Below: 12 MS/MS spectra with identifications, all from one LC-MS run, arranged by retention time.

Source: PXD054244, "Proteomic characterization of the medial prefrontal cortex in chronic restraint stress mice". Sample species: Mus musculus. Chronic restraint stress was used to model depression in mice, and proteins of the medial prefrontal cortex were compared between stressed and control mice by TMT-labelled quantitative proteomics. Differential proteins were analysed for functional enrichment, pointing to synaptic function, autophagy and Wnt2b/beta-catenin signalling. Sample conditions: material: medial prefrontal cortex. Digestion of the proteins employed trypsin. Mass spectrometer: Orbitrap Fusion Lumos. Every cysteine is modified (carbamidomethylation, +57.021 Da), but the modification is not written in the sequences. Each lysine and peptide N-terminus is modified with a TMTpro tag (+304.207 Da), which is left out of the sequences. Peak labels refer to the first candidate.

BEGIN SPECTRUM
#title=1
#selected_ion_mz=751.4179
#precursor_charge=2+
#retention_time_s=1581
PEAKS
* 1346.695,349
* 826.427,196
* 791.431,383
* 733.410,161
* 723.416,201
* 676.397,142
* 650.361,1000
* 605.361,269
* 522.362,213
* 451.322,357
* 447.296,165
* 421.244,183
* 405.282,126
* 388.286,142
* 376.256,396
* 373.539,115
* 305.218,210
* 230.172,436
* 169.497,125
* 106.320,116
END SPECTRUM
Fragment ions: 451.322 y1, 826.427 y4, 376.256 b1, 447.296 b2, 605.361 b4, 676.397 b5, 791.431 b6, 305.218 tag ion
Best candidate: AASAADMEK
P(correct): 0.99
PTMs: only the fixed ones
Precursor mass error: +7.3 ppm
Intensity explained: 40%
Backbone bonds with an ion: 6 of 8

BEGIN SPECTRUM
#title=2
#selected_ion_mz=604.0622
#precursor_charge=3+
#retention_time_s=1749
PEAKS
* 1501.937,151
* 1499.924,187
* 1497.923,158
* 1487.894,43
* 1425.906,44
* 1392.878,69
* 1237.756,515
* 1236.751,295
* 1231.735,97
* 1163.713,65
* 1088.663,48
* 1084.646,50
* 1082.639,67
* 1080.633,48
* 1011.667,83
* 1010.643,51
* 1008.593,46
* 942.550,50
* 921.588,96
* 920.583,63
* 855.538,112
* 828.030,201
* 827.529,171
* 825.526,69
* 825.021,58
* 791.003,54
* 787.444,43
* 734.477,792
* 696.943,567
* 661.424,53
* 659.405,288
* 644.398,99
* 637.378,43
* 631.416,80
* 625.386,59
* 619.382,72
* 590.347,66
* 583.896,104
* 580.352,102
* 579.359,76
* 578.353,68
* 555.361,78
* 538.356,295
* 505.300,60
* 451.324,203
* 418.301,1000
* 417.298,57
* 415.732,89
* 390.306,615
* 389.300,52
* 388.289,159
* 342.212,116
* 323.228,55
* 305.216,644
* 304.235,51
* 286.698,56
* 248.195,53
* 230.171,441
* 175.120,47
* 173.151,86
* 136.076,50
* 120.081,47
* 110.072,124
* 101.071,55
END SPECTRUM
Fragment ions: 451.324 y1, 538.356 y2, 734.477 y4, 583.896 y5++, 1392.878 y7, 696.943 y7++, 418.301 b1, 644.398 b3, 390.306 a1, 659.405 int PEK, 305.216 tag ion
Best candidate: IPEKPVSK
P(correct): 0.99
PTMs: only the fixed ones
Precursor mass error: +5.6 ppm
Intensity explained: 48%
Backbone bonds with an ion: 5 of 7

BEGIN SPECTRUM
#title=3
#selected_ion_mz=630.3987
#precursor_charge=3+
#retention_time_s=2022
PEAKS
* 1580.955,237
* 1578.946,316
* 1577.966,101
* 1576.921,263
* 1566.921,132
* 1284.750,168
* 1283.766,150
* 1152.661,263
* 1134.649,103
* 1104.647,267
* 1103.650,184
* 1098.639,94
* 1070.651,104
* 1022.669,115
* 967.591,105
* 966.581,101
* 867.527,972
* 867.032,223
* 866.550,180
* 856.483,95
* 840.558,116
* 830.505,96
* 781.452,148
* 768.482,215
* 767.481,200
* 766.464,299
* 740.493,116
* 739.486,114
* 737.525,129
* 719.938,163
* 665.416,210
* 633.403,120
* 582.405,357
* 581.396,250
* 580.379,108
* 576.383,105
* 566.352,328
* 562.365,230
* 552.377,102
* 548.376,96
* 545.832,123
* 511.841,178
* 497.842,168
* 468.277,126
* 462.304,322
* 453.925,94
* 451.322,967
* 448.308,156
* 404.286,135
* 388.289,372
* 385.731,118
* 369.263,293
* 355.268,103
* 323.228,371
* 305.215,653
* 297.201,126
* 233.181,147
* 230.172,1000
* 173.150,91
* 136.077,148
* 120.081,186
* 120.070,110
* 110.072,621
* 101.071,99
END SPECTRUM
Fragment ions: 451.322 y1, 566.352 y2, 665.416 y3, 766.464 y4, 867.527 y5, 966.581 y6, 1152.661 y7, 737.525 b1, 369.263 b1++, 462.304 b2++, 1022.669 b3, 511.841 b3++, 562.365 b4++, 719.938 b7++, 1134.649 y7-H2O, 305.215 tag ion, 967.591 y6 isotope
Best candidate: KWVTTVDK
P(correct): 0.99
PTMs: only the fixed ones
Precursor mass error: +7.4 ppm
Intensity explained: 38%
Backbone bonds with an ion: 7 of 7

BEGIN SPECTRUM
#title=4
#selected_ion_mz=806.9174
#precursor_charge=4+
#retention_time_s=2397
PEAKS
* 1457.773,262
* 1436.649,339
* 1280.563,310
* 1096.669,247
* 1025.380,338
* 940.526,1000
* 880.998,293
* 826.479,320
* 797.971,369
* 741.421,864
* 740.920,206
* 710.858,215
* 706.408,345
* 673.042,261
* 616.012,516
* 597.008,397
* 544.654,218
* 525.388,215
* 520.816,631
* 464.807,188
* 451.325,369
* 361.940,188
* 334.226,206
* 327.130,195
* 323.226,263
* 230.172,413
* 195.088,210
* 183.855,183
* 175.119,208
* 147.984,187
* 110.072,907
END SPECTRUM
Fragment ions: 175.119 y1, 1025.380 y8, 1280.563 y11, 1436.649 y13, 520.816 b4++, 741.421 b8++, 797.971 b9++, 826.479 b10++, 597.008 b11+++, 616.012 b12+++, 195.088 int GH, 110.072 immonium H
Best candidate: SESKPICAIGHGVAALCCATNEDR
P(correct): 0.90
PTMs: only the fixed ones
Precursor mass error: +11.5 ppm
Intensity explained: 50%
Backbone bonds with an ion: 9 of 23

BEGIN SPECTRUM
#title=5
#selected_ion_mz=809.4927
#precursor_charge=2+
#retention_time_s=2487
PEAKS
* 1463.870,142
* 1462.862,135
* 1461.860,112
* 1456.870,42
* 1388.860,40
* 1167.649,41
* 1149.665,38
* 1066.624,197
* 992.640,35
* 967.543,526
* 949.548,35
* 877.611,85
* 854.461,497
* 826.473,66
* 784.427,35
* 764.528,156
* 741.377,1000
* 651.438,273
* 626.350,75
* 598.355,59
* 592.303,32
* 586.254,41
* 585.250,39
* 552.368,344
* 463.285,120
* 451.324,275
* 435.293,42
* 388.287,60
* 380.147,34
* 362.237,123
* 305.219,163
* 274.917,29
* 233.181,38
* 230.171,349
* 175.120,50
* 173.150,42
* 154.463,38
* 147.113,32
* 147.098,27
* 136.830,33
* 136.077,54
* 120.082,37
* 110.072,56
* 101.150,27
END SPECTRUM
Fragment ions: 451.324 y1, 552.368 y2, 651.438 y3, 764.528 y4, 877.611 y5, 992.640 y6, 362.237 b1, 463.285 b2, 626.350 b3, 741.377 b4, 854.461 b5, 967.543 b6, 1066.624 b7, 1167.649 b8, 949.548 b6-H2O, 1149.665 b8-H2O, 435.293 a2, 598.355 a3, 380.147 int TYD, 136.077 immonium Y
Best candidate: GTYDILVTK
P(correct): 0.99
PTMs: only the fixed ones
Precursor mass error: +4.6 ppm
Intensity explained: 71%
Backbone bonds with an ion: 8 of 8

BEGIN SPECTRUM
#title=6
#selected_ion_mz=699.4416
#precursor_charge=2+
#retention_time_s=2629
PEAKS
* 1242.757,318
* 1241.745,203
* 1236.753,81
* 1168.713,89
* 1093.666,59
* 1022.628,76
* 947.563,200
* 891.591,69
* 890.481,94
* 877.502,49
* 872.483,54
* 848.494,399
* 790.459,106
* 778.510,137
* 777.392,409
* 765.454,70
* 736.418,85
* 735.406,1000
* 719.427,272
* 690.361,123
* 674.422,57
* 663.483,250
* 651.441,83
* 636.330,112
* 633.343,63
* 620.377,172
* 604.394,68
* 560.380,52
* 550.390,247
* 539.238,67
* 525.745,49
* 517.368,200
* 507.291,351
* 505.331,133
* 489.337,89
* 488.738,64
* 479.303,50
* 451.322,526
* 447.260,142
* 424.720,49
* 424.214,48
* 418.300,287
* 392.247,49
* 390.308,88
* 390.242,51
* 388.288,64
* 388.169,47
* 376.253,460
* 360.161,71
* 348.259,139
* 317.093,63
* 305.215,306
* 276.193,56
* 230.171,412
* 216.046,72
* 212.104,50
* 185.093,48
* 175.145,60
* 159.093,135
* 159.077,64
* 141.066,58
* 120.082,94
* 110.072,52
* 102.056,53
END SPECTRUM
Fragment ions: 451.322 y1, 550.390 y2, 663.483 y3, 778.510 y4, 891.591 y5, 1022.628 y6, 376.253 b1, 507.291 b2, 620.377 b3, 735.406 b4, 848.494 b5, 947.563 b6, 348.259 a1, 479.303 a2, 360.161 int MLD, 305.215 tag ion
Best candidate: AMLDIVK
P(correct): 0.99
PTMs: only the fixed ones
Precursor mass error: +5.5 ppm
Intensity explained: 47%
Backbone bonds with an ion: 6 of 6

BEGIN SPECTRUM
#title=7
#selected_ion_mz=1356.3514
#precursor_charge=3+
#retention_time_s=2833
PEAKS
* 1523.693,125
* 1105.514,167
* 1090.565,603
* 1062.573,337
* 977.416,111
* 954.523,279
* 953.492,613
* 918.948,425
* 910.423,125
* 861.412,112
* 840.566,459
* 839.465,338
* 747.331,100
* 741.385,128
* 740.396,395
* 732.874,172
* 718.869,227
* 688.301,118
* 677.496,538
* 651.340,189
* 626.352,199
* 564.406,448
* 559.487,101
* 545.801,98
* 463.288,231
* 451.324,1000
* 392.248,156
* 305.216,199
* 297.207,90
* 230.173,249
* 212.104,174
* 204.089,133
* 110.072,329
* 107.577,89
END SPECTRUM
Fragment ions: 451.324 y1, 564.406 y2, 677.496 y3, 840.566 y4, 392.248 b1, 463.288 b2, 626.352 b3, 740.396 b4, 839.465 b5, 953.492 b6, 1090.565 b7, 651.340 b9++, 732.874 b10++, 918.948 b14++, 910.423 b14-NH3++, 1105.514 b18-NH3++, 1062.573 a7, 212.104 int PN, 110.072 immonium H, 305.216 tag ion
Best candidate: SAYNVNHPNYGTVDMTTGIEADESENIYLIK
P(correct): 0.90
PTMs: only the fixed ones
Precursor mass error: +4.8 ppm
Intensity explained: 78%
Backbone bonds with an ion: 14 of 30

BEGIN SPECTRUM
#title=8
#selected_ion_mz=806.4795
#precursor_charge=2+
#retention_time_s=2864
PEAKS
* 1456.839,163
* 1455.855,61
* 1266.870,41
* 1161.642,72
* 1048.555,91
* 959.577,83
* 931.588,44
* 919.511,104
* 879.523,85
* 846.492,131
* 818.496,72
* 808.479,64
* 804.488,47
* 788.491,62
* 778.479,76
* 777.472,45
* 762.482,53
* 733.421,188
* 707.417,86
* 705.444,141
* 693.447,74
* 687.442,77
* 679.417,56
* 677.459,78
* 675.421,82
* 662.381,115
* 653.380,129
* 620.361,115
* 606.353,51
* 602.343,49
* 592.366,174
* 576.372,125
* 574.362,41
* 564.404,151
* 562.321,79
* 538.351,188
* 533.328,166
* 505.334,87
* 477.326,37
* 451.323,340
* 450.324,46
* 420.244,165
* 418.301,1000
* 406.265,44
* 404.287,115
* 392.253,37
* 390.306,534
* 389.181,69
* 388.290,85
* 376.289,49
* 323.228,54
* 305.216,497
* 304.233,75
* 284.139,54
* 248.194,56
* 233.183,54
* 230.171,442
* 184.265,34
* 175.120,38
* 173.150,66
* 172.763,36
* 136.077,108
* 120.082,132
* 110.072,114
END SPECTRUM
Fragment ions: 451.323 y1, 564.404 y2, 693.447 y3, 808.479 y4, 879.523 y5, 418.301 b1, 533.328 b2, 620.361 b3, 804.488 b5, 919.511 b6, 1048.555 b7, 1161.642 b8, 390.306 a1, 505.334 a2, 592.366 a3, 305.216 tag ion
Best candidate: LDSLADELK
P(correct): 0.99
PTMs: only the fixed ones
Precursor mass error: +4.2 ppm
Intensity explained: 46%
Backbone bonds with an ion: 8 of 8

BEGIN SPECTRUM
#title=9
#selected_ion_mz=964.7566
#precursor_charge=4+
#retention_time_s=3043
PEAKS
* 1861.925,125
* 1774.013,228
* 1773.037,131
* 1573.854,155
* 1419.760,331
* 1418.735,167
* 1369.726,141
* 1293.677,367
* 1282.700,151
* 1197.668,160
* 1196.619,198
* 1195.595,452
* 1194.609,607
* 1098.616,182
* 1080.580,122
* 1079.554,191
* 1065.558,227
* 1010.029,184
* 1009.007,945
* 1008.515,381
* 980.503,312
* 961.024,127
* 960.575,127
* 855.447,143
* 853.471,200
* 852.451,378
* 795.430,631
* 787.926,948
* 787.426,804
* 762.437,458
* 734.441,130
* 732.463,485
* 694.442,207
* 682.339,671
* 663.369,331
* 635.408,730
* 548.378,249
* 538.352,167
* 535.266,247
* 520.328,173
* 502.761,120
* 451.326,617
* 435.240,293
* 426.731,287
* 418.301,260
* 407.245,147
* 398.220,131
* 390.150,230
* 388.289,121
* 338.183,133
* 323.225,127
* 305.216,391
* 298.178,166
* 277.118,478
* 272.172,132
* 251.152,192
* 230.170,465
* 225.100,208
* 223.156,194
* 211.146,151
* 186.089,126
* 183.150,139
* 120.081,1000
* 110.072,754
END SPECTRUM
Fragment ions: 451.326 y1, 1573.854 y10, 787.426 y10++, 1008.515 y14++, 535.266 b2, 682.339 b3, 795.430 b4, 852.451 b5, 980.503 b6, 1194.609 b8, 1293.677 b9, 1098.616 y6-NH3, 855.447 b13-H2O++, 961.024 b15-NH3++, 298.178 int PLS, 338.183 int LSH, 435.240 int PLSH, 110.072 immonium H, 120.081 immonium F, 305.216 tag ion, 787.926 y10++ isotope
Best candidate: DDFLGQVDVPLSHLPTEDPTMERPYTFK
P(correct): 0.90
PTMs: only the fixed ones
Precursor mass error: +7.4 ppm
Intensity explained: 47%
Backbone bonds with an ion: 10 of 27

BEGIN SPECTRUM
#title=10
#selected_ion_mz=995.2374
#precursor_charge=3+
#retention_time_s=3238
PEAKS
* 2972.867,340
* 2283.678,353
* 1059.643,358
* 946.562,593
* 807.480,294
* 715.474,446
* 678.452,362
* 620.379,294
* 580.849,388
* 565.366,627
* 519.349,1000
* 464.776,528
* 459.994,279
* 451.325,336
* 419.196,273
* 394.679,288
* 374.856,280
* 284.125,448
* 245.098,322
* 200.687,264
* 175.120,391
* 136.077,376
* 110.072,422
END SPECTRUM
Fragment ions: 451.325 y1, 565.366 y2, 678.452 y3, 519.349 b2, 715.474 b4, 946.562 b7, 1059.643 b8, 284.125 int PAD, 136.077 immonium Y
Best candidate: TIPVSSGITSSALPADYLVEINK
P(correct): 0.90
PTMs: only the fixed ones
Precursor mass error: +4.3 ppm
Intensity explained: 49%
Backbone bonds with an ion: 7 of 22

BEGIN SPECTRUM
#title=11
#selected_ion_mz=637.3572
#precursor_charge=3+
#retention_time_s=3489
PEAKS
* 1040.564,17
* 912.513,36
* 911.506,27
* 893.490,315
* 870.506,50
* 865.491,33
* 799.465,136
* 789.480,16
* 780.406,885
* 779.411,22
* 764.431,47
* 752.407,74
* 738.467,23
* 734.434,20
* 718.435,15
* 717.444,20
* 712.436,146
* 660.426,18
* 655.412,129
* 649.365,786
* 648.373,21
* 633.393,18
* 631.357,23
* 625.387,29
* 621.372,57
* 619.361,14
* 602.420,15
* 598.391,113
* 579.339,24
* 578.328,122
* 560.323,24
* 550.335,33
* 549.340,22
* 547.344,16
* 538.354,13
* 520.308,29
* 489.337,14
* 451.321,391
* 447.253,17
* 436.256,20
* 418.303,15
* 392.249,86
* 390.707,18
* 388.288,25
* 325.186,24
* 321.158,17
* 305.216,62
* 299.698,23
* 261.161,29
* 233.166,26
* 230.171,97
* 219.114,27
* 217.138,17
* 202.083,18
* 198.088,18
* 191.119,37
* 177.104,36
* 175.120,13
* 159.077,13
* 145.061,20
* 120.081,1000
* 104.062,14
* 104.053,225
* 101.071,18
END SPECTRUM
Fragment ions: 451.321 y1, 598.391 y2, 299.698 y2++, 655.412 y3, 712.436 y4, 799.465 y5, 870.506 y6, 631.357 y9++, 392.249 b1, 578.328 b2, 649.365 b3, 780.406 b4, 893.490 b5, 1040.564 b6, 550.335 a2, 621.372 a3, 752.407 a4, 865.491 a5, 145.061 int SG, 159.077 int AS, 191.119 int FA-CO, 202.083 int SGG, 219.114 int FA, 233.166 int LF-CO, 261.161 int LF, 104.053 immonium M, 120.081 immonium F, 305.216 tag ion
Best candidate: SWAMLFASGGFK
P(correct): 0.99
PTMs: only the fixed ones
Precursor mass error: +4.2 ppm
Intensity explained: 85%
Backbone bonds with an ion: 11 of 11

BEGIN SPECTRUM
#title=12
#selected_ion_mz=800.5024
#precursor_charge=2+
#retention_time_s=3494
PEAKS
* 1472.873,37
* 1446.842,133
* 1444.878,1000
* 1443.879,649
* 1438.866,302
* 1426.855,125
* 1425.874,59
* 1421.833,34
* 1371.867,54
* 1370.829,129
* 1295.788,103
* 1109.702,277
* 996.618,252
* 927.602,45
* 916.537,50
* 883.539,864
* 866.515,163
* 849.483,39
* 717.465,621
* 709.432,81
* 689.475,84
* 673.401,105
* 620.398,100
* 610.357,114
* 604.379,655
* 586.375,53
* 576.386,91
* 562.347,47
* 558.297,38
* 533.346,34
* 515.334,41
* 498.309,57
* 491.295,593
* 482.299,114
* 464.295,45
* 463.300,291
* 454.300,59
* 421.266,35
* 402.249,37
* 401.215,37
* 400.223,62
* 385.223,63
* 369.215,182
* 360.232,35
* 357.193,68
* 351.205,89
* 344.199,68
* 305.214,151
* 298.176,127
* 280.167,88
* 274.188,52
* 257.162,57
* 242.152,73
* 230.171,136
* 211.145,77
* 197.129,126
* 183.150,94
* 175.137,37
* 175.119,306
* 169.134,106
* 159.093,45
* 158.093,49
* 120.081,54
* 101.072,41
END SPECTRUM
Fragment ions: 175.119 y1, 274.188 y2, 402.249 y3, 515.334 y4, 586.375 y5, 673.401 y6, 883.539 y8, 996.618 y9, 1109.702 y10, 491.295 b1, 604.379 b2, 717.465 b3, 927.602 b5, 1425.874 b10, 158.093 y1-NH3, 257.162 y2-NH3, 385.223 y3-NH3, 498.309 y4-NH3, 866.515 y8-NH3, 463.300 a1, 576.386 a2, 689.475 a3, 183.150 int IP-CO, 211.145 int IP, 242.152 int LQ, 280.167 int PIS-H2O, 298.176 int PIS, 369.215 int PISA, 400.223 int SALQ, 482.299 int PISAL, 610.357 int PISALQ, 101.072 immonium Q, 159.093 immonium W, 305.214 tag ion
Best candidate: WLIPISALQVR
P(correct): 0.99
PTMs: only the fixed ones
Precursor mass error: +4.3 ppm
Intensity explained: 61%
Backbone bonds with an ion: 9 of 10